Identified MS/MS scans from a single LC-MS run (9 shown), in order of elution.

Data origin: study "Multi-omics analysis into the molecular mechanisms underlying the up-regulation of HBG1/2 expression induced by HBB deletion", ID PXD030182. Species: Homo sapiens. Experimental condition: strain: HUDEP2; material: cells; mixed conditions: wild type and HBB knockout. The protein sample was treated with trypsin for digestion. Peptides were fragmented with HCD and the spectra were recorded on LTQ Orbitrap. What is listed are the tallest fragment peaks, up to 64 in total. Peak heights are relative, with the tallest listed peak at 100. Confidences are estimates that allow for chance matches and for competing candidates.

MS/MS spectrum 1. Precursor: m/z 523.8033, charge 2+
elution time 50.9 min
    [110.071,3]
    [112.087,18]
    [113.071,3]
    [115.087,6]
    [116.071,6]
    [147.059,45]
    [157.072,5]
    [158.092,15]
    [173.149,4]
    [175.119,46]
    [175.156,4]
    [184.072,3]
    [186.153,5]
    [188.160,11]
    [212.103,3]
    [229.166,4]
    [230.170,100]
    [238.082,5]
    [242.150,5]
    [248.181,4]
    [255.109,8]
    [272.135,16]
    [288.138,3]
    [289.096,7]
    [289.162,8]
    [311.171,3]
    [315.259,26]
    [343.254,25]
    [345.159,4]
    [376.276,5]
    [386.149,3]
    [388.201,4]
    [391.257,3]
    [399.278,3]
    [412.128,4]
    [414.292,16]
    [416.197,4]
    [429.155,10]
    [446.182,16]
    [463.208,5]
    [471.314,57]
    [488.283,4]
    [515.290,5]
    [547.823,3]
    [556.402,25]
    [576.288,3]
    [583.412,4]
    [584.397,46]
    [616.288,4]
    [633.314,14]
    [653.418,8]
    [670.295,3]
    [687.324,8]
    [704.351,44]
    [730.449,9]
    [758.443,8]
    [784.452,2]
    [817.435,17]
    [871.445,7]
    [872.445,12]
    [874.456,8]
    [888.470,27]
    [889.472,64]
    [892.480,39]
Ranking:
* [+229.1629]-IAGLC[+71.0371]NR	high, 90%
Neutral mass: 1045.592 Da
Annotated peaks: 112.087: imm. R-NH3 | 158.092: y1-NH3 | 175.119: y1 | 230.170: whole tag | 242.150: internal-AGL | 272.135: y2-NH3 | 288.138: internal-LC[+71.0371] | 289.096: internal-C[+71.0371]N | 289.162: y2 | 315.259: a1 | 343.254: b1 | 345.159: internal-GLC[+71.0371] | 414.292: b2 | 416.197: internal-AGLC[+71.0371] | 446.182: y3-NH3 | 463.208: y3 | 471.314: b3 | 515.290: p-NH3 2+ | 556.402: a4 | 576.288: y4 | 584.397: b4 | 616.288: y5-NH3 | 633.314: y5 | 687.324: y6-NH3 | 704.351: y6 | 730.449: a5 | 758.443: b5

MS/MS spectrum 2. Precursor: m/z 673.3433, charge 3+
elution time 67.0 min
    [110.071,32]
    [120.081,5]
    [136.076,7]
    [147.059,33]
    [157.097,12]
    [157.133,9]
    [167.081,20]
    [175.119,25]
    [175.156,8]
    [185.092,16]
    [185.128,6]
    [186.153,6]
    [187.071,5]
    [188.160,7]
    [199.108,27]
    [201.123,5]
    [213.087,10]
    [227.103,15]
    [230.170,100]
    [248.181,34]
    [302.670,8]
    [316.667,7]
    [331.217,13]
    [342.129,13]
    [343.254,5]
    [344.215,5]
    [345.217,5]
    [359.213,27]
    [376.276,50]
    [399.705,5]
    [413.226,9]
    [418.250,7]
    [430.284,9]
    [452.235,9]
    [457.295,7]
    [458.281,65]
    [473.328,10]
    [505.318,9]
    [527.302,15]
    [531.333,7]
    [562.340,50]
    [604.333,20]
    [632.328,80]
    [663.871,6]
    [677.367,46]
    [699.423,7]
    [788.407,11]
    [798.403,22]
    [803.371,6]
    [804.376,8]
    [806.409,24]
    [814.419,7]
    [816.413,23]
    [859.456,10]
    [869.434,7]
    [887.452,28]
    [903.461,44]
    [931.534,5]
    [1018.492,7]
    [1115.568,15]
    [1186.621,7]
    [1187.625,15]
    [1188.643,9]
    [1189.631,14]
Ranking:
* [+229.1629]-EVC[+71.0371]PSAIDPEDGEK[+229.1629]	high, 90%
Protein match: Autophagy protein 5 (ATG5, Q9H1Y0)
Position in protein: 221-234
Taxon: Homo sapiens
Neutral mass: 2017.008 Da
Annotated peaks: 157.097: internal-PS-CO | 157.133: internal-AI-CO | 167.081: internal-PS-H2O | 185.092: internal-PS | 185.128: internal-AI | 187.071: internal-GE | 199.108: internal-PE-CO | 213.087: internal-DP | 227.103: internal-PE | 230.170: whole tag | 331.217: a1 | 342.129: internal-DPE | 359.213: b1 | 376.276: y1 | 430.284: a2 | 452.235: y6 2+ | 458.281: b2 | 505.318: y2 | 562.340: y3 | 604.333: a3 | 632.328: b3 | 677.367: y4 | 798.403: b5-H2O | 806.409: y5 | 816.413: b5 | 859.456: a6 | 869.434: b6-H2O | 887.452: b6 | 903.461: y6 | 1018.492: y7 | 1115.568: b8

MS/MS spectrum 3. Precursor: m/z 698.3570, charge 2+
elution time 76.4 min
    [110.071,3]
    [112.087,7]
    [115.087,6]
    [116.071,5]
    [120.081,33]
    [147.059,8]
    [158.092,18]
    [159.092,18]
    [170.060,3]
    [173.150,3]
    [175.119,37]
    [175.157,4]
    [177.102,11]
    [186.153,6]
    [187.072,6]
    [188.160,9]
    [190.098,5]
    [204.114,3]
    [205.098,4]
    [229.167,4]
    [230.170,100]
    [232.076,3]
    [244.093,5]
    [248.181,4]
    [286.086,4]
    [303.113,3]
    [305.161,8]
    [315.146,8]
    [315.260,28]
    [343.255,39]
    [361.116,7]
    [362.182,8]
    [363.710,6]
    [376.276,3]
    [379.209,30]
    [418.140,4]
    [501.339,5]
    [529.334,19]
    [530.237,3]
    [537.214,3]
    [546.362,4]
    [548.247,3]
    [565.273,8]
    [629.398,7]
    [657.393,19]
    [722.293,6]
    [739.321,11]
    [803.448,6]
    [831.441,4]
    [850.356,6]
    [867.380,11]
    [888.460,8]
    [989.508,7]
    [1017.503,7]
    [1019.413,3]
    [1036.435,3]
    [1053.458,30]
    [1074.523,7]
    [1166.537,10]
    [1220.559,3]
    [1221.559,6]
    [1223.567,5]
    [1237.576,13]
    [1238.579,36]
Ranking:
* [+229.1629]-LWQC[+71.0371]GEGFR	high, 90%
Protein match: U3 small nucleolar RNA-interacting protein 2 (RRP9, O43818)
Position in protein: 402-410
Taxon: Homo sapiens
Neutral mass: 1394.699 Da
Annotated peaks: 112.087: imm. R-NH3 | 120.081: imm. F | 158.092: y1-NH3 | 159.092: imm. W | 175.119: y1 | 177.102: internal-GF-CO | 187.072: internal-GE | 205.098: internal-GF | 230.170: whole tag | 232.076: internal-C[+71.0371]G | 244.093: internal-GEG | 303.113: internal-QC[+71.0371] | 305.161: y2-NH3 | 315.146: internal-WQ | 315.260: a1 | 343.255: b1 | 361.116: internal-C[+71.0371]GE | 362.182: y3-NH3 | 379.209: y3 | 418.140: internal-C[+71.0371]GEG | 501.339: a2 | 529.334: b2 | 548.247: y5-NH3 | 565.273: y5 | 629.398: a3 | 657.393: b3 | 722.293: y6-NH3 | 739.321: y6 | 803.448: a4 | 831.441: b4 | 850.356: y7-NH3 | 867.380: y7 | 888.460: b5 | 989.508: a6 | 1017.503: b6 | 1036.435: y8-NH3 | 1053.458: y8 | 1074.523: b7

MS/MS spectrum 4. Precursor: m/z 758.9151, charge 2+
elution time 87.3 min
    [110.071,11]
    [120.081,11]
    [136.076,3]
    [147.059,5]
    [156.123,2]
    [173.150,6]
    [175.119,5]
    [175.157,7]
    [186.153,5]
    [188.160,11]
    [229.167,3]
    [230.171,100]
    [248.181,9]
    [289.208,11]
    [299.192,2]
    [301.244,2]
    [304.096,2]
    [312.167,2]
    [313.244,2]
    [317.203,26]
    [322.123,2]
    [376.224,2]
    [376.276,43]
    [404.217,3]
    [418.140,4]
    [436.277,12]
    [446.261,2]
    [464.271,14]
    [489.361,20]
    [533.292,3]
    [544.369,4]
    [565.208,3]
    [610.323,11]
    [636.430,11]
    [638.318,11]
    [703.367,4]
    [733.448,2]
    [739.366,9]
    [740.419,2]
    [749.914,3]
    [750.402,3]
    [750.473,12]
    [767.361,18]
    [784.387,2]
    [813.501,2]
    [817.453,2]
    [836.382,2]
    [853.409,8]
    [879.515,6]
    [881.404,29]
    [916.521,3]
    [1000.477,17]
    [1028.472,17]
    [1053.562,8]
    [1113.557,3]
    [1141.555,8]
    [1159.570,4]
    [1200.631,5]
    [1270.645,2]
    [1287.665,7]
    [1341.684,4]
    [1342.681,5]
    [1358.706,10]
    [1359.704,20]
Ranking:
* [+229.1629]-SFC[+71.0371]ENFLK[+229.1629]	high, 90%
Protein match: Ubiquitin carboxyl-terminal hydrolase 24 (USP24, Q9UPU5)
Position in protein: 1200-1207
Taxon: Homo sapiens
Neutral mass: 1515.816 Da
Annotated peaks: 120.081: imm. F | 230.171: whole tag | 289.208: a1 | 304.096: internal-C[+71.0371]E | 317.203: b1 | 322.123: internal-FC[+71.0371] | 376.276: y1 | 418.140: internal-C[+71.0371]EN | 436.277: a2 | 446.261: b2-H2O | 464.271: b2 | 489.361: y2 | 565.208: internal-FC[+71.0371]EN | 610.323: a3 | 636.430: y3 | 638.318: b3 | 733.448: y4-NH3 | 739.366: a4 | 749.914: p-H2O 2+ | 750.402: p-NH3 2+ | 750.473: y4 | 767.361: b4 | 853.409: a5 | 879.515: y5 | 881.404: b5 | 1000.477: a6 | 1028.472: b6 | 1053.562: y6 | 1113.557: a7 | 1141.555: b7 | 1200.631: y7

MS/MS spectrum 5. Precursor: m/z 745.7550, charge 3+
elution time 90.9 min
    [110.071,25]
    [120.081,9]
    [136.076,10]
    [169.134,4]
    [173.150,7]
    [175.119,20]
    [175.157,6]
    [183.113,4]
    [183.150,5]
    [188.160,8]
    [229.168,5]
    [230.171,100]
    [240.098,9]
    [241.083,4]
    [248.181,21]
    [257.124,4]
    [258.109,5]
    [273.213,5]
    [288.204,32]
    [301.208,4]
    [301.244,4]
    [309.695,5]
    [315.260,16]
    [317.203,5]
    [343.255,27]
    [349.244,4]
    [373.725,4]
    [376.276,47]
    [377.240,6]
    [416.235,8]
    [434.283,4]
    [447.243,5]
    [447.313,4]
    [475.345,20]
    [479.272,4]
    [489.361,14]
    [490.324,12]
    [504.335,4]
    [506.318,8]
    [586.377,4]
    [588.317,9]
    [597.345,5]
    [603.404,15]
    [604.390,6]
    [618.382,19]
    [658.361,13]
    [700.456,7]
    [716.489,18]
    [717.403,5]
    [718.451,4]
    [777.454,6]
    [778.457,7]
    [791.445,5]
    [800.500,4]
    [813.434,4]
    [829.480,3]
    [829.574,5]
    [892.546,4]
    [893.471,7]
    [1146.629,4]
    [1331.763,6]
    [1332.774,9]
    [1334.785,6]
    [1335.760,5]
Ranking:
* (+229.16)-FLQQM(+15.99)QQEQIIQVK(+229.16)	very high, 99%
Elemental formula: C94[13C]8H169N23[15N]2O28S
Calculated monoisotopic mass: 2234.2499 Da
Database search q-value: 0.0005
Protein match: Eukaryotic translation initiation factor 2D (EIF2D, P41214)
Position in protein: 320-333
Taxon: Homo sapiens
Neutral mass: 2234.243 Da
Annotated peaks: 120.081: imm. F | 230.171: whole tag | 349.244: a1 | 376.276: y1 | 377.240: b1 | 475.345: y2 | 490.324: b2 | 586.377: y3-NH3 | 603.404: y3 | 618.382: b3 | 716.489: y4 | 829.480: b5-CH4SO | 829.574: y5 | 893.471: b5

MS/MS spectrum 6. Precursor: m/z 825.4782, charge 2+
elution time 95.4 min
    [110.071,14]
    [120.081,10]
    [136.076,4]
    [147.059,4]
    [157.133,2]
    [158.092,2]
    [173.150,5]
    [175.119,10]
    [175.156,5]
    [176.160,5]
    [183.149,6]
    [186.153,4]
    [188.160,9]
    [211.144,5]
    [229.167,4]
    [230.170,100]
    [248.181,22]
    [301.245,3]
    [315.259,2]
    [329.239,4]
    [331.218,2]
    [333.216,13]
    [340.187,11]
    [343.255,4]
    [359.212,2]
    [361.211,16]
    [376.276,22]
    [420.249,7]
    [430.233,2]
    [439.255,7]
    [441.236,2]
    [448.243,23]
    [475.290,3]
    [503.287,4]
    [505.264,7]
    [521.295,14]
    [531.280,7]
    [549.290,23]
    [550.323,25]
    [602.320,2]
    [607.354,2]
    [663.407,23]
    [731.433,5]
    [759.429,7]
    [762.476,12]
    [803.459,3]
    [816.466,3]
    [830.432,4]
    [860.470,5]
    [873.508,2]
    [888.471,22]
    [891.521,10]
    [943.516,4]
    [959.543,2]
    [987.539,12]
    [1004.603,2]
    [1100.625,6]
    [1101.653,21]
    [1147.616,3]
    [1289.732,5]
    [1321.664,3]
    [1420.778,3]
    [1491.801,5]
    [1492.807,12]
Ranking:
* [+229.1629]-MSTPIEVLC[+71.0371]K[+229.1629]	high, 90%
Neutral mass: 1648.942 Da
Annotated peaks: 183.149: internal-PI-CO | 211.144: internal-PI | 230.170: whole tag | 333.216: a1 | 340.187: internal-PIE | 361.211: b1 | 376.276: y1 | 420.249: a2 | 430.233: b2-H2O | 439.255: internal-PIEV | 441.236: internal-TPIE | 448.243: b2 | 521.295: a3 | 531.280: b3-H2O | 549.290: b3 | 550.323: y2 | 663.407: y3 | 731.433: a5 | 759.429: b5 | 762.476: y4 | 816.466: p-H2O 2+ | 860.470: a6 | 873.508: y5-H2O | 888.471: b6 | 891.521: y5 | 959.543: a7 | 987.539: b7 | 1004.603: y6 | 1100.625: b8 | 1101.653: y7 | 1289.732: y9

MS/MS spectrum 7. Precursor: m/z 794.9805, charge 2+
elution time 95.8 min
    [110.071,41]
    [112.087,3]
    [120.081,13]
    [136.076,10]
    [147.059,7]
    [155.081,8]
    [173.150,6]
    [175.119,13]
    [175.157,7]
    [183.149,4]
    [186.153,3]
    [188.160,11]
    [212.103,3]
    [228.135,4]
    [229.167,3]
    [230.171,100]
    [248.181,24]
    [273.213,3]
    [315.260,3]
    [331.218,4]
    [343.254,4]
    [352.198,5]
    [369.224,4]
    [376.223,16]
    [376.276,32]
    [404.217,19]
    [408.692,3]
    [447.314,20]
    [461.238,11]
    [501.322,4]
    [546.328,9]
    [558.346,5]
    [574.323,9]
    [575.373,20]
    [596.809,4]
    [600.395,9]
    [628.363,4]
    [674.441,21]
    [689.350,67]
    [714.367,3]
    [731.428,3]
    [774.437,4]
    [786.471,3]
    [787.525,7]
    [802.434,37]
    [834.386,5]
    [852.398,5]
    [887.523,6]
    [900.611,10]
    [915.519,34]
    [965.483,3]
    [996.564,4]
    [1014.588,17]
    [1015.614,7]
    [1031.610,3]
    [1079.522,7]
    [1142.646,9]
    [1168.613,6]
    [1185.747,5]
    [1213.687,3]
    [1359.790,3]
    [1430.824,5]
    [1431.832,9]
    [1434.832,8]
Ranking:
* [+229.1629]-C[+71.0371]GLDLIVQAK[+229.1629]	high, 90%
Protein match: Probable ATP-dependent RNA helicase DDX20 (DDX20, Q9UHI6)
Position in protein: 98-107
Taxon: Homo sapiens
Neutral mass: 1587.946 Da
Annotated peaks: 228.135: internal-VQ | 230.171: whole tag | 376.223: a1 | 376.276: y1 | 404.217: b1 | 447.314: y2 | 461.238: b2 | 546.328: a3 | 558.346: y3-NH3 | 574.323: b3 | 575.373: y3 | 674.441: y4 | 689.350: b4 | 774.437: a5 | 786.471: p-NH3 2+ | 787.525: y5 | 802.434: b5 | 887.523: a6 | 900.611: y6 | 915.519: b6 | 1014.588: b7 | 1142.646: b8 | 1185.747: y9 | 1213.687: b9

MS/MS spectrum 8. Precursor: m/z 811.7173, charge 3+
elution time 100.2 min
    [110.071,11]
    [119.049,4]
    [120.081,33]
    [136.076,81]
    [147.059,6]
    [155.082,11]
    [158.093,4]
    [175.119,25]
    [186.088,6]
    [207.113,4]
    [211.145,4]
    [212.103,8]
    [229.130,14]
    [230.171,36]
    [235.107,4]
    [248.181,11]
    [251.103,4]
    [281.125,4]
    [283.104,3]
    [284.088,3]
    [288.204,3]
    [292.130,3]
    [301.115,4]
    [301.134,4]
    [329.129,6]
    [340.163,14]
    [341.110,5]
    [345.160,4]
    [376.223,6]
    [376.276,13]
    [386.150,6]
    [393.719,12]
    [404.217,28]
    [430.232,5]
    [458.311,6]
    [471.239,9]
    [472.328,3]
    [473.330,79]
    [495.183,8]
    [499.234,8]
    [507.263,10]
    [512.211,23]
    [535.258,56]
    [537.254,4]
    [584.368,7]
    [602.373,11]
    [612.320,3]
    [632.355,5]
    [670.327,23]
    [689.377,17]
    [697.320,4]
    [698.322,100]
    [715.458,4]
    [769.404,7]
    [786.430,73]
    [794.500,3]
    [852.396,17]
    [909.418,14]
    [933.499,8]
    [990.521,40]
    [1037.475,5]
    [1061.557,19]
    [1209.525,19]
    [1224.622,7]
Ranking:
* [+229.1629]-C[+71.0371]MYPGGQGDYAGFPGC[+71.0371]GLLR	high, 90%
Neutral mass: 2432.130 Da
Annotated peaks: 120.081: imm. F | 136.076: imm. Y | 155.082: internal-PG | 158.093: y1-NH3 | 175.119: y1 | 186.088: internal-GQ | 207.113: internal-YA-CO | 212.103: internal-PGG | 230.171: whole tag | 235.107: internal-YA | 288.204: y2 | 292.130: internal-YAG | 301.115: internal-QGD | 329.129: internal-PGC[+71.0371] | 340.163: internal-PGGQ | 345.160: internal-C[+71.0371]GL | 376.223: a1 | 386.150: internal-PGC[+71.0371]G | 393.719: y7 2+ | 404.217: b1 | 458.311: y4 | 499.234: internal-PGC[+71.0371]GL | 507.263: a2 | 512.211: internal-PGGQGD | 535.258: b2 | 612.320: internal-PGC[+71.0371]GLL | 632.355: y5 | 670.327: y12 2+ | 689.377: y6 | 698.322: b3 | 769.404: y7-NH3 | 786.430: y7 | 852.396: b5 | 909.418: b6 | 933.499: y8 | 990.521: y9 | 1037.475: b7 | 1061.557: y10 | 1209.525: b9 | 1224.622: y11

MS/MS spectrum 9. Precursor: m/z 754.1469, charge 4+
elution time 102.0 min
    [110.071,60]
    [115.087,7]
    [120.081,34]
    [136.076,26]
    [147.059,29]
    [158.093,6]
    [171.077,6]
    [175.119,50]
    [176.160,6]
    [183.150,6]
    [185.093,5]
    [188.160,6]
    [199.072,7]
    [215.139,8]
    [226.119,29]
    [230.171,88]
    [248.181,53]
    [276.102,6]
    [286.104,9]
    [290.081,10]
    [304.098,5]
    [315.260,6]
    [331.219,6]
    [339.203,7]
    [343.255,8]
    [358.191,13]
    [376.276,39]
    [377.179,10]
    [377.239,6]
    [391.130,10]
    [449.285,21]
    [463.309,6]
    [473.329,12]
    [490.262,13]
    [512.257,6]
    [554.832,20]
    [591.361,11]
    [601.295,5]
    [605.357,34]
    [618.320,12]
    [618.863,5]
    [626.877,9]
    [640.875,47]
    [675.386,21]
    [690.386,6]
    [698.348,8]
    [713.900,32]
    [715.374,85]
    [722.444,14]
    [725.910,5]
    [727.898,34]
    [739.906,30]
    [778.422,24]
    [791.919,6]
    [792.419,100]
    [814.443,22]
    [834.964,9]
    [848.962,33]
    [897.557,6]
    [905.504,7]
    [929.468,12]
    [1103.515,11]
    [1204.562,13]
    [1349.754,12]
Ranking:
* [+229.1629]-FK[+229.1629]YPNTAC[+71.0371]ELLTC[+71.0371]DVPQISDR	high, 90%
Protein match: Serine/threonine-protein phosphatase 6 regulatory subunit 2 (PPP6R2, O75170)
Position in protein: 75-95
Taxon: Homo sapiens
Neutral mass: 3012.558 Da
Annotated peaks: 120.081: imm. F | 136.076: imm. Y | 158.093: y1-NH3 | 175.119: y1 | 215.139: internal-LT | 226.119: internal-PQ | 230.171: whole tag | 276.102: internal-TC[+71.0371] | 290.081: internal-C[+71.0371]D | 304.098: internal-C[+71.0371]E | 339.203: internal-PQI | 358.191: y6 2+ | 377.179: y3 | 377.239: b1 | 391.130: internal-TC[+71.0371]D | 449.285: b3 2+ | 490.262: y4 | 554.832: b5 2+ | 601.295: y5-NH3 | 605.357: b6 2+ | 618.320: y5 | 640.875: b7 2+ | 698.348: y6-NH3 | 715.374: y6 | 727.898: b8 2+ | 792.419: b9 2+ | 814.443: y7 | 848.962: b10 2+ | 897.557: b3 | 905.504: b11 2+ | 929.468: y8 | 1103.515: y9 | 1204.562: y10